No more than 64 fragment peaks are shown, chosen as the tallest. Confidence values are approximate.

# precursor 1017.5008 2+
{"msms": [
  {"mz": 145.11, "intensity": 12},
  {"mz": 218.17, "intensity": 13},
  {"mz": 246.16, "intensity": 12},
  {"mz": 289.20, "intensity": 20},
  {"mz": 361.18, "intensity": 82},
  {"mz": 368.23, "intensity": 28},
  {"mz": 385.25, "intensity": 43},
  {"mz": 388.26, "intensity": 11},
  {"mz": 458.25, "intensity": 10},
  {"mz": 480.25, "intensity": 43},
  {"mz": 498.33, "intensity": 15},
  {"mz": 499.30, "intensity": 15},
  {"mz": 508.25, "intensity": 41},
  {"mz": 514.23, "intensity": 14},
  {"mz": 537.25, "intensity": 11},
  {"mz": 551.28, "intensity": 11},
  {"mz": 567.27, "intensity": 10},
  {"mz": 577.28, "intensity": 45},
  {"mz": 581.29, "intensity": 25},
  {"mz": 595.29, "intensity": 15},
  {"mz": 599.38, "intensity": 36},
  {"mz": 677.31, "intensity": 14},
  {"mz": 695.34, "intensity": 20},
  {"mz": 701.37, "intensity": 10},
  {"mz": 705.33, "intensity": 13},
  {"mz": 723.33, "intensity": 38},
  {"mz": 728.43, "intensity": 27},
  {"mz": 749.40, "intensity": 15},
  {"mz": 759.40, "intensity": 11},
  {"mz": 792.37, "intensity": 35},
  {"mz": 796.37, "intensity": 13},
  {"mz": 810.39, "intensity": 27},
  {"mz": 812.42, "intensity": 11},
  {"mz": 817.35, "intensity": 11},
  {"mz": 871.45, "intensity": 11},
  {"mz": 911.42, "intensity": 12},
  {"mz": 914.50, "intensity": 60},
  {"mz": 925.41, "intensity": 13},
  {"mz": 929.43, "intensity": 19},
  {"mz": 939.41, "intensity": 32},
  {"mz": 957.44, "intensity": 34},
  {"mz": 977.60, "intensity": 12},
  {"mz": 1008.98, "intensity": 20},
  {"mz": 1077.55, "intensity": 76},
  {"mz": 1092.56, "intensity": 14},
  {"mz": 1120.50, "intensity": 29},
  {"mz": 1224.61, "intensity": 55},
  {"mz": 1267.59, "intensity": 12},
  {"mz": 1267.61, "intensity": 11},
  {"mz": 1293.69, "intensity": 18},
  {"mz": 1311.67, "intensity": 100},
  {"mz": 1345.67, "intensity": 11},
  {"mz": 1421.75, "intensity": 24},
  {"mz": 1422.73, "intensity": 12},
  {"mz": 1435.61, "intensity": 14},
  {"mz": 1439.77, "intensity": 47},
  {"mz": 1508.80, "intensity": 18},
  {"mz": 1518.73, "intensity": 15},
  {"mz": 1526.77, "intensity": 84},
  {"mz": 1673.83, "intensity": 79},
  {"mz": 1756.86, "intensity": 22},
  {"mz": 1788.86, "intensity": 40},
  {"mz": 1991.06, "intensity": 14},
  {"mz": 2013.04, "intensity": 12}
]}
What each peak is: 385.25 is y3+ +PLR, 498.33 is y4+ +L, 599.38 is y5+ +T, 728.43 is y6+ +E, 914.50 is y7+ +W, 1077.55 is y8+ +Y, 1311.67 is y10+ +SF, 1526.77 is y12+ +SQ, 1673.83 is y13+ +F, 1788.86 is y14+ +D, 246.16 is b1+ +[iTRAQ4plex]-T, 361.18 is b2+ +D, 508.25 is b3+ +F, 595.29 is b4+ +S, 723.33 is b5+ +Q, 810.39 is b6+ +S, 957.44 is b7+ +F, 1120.50 is b8+ +Y, 1435.61 is b10+ +WE, 368.23 is y3-NH3+, 1422.73 is y11-NH3+, 577.28 is b4-H2O+, 705.33 is b5-H2O+, 792.37 is b6-H2O+, 480.25 is a3+, 1008.98 is prec-NH3++, 145.11 is intact tag
Top hit: [iTRAQ4plex]-TDFSQSFYWETLPLR - 99%
Backbone bonds with an ion: 12 of 14 | Source protein: Hsp33 family molecular chaperone HslO (DN052_01320, A0A2W1K4H3) | Protein's organism: Acidithiobacillus ferrooxidans | Order not shown by the fragments: P13-R15

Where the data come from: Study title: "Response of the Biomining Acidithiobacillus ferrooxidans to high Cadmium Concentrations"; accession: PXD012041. Taxonomy: Acidithiobacillus ferrooxidans ATCC 53993. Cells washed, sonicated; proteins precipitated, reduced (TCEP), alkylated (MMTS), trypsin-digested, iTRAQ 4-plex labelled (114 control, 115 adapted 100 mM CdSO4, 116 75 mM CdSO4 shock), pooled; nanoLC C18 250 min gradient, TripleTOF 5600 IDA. Conditions of this sample: strain: ATCC 53993; material: cells; itraq mix: control (114), adapted to 100 mM CdSO4 (115), 60 min shock in 75 mM CdSO4 (116). Proteolysis was carried out with trypsin. The data come from TripleTOF 5600.